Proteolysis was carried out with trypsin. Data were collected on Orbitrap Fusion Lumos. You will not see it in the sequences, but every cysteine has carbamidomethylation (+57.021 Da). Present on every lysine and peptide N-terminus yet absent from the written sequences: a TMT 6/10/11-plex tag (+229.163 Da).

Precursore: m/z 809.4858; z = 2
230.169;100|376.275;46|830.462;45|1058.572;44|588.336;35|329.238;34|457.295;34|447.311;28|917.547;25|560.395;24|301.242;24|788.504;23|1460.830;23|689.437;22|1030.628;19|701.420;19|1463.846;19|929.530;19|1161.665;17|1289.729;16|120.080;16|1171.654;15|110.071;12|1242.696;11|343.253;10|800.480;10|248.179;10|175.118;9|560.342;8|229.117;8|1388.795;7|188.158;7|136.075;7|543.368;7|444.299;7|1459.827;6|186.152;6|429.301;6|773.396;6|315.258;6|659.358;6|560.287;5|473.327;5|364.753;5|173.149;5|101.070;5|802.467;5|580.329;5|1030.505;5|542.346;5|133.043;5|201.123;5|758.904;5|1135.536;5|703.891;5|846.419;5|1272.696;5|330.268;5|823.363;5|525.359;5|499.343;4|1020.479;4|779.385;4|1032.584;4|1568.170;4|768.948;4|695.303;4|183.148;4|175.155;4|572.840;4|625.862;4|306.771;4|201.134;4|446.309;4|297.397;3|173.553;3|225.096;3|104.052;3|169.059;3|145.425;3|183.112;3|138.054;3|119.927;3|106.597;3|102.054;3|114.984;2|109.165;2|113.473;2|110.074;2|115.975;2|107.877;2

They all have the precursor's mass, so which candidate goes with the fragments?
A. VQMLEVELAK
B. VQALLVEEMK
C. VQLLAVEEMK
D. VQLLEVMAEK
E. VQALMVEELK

Choice A, VQMLEVELAK. b and y ions with a match: 18 for A, 6 for B, 6 for C, 6 for D and 6 for E.

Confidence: confident
Assignments: imm(Q) at 101.070, imm(E) at 102.054, imm(M) at 104.052, internal EV-CO at 201.123, internal EV at 229.117, whole tag at 230.169, a1 at 301.242, b1 at 329.238, y1 at 376.275, a2 at 429.301, y2 at 447.311, b2 at 457.295, y3-NH3 at 543.368, a3 at 560.342, y3 at 560.395, b3 at 588.336, y4 at 689.437, b4 at 701.420, y5 at 788.504, prec-H2O++ at 800.480, a5 at 802.467, b5 at 830.462, y6 at 917.547, b6 at 929.530, y7 at 1030.628, b7 at 1058.572, y8 at 1161.665, b8 at 1171.654, b9 at 1242.696, y9-NH3 at 1272.696, y9 at 1289.729
Probably mixed in: SGADVNMDIGVSGFGPESAIDR/3 at m/z 808.39, with y1 at 175.118, b4 at 560.287, b5 at 659.358, b6 at 773.396, y11 at 1135.536